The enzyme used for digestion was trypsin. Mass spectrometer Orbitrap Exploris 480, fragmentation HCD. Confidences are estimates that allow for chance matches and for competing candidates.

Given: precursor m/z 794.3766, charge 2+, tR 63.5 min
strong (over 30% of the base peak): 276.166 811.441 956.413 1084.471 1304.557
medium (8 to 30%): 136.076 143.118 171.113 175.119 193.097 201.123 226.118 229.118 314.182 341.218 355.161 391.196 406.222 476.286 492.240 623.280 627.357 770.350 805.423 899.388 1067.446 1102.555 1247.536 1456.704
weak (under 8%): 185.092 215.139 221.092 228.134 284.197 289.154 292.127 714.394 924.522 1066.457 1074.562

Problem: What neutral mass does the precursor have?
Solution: 1586.739 Da, calculated as (m/z − 1.00728) × 2.

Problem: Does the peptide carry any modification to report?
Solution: None.

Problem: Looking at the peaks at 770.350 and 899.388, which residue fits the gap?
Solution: A residue mass of 129.043, that of glutamate (E), matches the observed gap of 129.038.

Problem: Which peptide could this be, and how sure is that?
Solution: GLIGYQGEFMTDTR, 0.99

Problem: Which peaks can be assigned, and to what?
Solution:
136.076  imm. Y
143.118  a2
171.113  b2
175.119  y1
193.097  internal-GY-CO
221.092  internal-GY
276.166  y2
284.197  b3
292.127  internal-YQ
341.218  b4
391.196  y3
492.240  y4
623.280  y5
770.350  y6
899.388  y7
956.413  y8
1066.457  y9-H2O
1067.446  y9-NH3
1084.471  y9
1247.536  y10
1304.557  y11